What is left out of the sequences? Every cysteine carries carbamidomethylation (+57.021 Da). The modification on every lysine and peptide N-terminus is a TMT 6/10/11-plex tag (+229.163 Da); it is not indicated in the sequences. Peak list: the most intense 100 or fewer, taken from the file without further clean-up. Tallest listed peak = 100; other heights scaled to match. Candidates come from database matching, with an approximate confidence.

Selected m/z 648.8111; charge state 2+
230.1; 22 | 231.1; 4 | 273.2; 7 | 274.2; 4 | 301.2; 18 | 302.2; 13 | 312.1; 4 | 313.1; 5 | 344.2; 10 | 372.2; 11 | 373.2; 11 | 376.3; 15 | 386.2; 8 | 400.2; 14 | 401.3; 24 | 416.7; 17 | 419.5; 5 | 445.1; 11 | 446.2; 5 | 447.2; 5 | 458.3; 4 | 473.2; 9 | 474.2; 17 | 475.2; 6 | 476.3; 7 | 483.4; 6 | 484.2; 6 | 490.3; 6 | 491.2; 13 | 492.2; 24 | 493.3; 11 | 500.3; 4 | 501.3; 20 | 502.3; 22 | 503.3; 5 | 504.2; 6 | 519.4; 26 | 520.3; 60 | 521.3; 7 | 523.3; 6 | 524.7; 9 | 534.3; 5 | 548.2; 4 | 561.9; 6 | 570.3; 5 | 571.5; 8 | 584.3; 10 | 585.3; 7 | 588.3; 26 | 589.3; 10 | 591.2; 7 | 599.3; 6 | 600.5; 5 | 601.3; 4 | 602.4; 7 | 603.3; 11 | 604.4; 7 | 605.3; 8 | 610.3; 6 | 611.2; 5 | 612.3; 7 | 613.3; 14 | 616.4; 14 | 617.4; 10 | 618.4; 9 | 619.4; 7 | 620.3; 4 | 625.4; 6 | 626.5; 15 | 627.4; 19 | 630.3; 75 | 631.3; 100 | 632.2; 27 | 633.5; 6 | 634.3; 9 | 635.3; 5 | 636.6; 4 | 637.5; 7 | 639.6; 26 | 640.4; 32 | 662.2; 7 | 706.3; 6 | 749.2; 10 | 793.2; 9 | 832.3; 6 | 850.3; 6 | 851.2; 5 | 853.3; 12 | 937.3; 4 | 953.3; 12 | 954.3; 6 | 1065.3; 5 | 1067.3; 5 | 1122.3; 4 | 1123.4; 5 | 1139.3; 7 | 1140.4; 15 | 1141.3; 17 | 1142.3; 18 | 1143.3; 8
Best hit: NCSASTSQGR
Estimated probability: 90%
PTMs: only the fixed ones | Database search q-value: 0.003 | Source protein: ADP-ribosylation factor-like protein 6-interacting protein 4 (ARL6IP4, Q66PJ3) | Location: 35-44 | Species: Homo sapiens | Residues the ladder does not order: S7-R10
Explained peaks: 548.2 y5 | 706.3 y7 +AS | 793.2 y8 +S | 953.3 y9 +C | 344.2 b1 +N | 504.2 b2 +C | 591.2 b3 +S | 662.2 b4 +A | 749.2 b5 +S | 850.3 b6 +T | 476.3 a2 | 634.3 a4 | 954.3 y9 13C

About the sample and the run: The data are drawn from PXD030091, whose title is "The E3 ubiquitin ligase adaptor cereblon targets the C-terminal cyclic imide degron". The study covers Homo sapiens and Bos taurus. Conditions of this sample: strain: MM.1S; material: cells. Enzyme used for proteolysis: trypsin. MS/MS on Orbitrap Fusion Lumos, fragmentation by CID. Fragment m/z values are accurate only to about 0.5.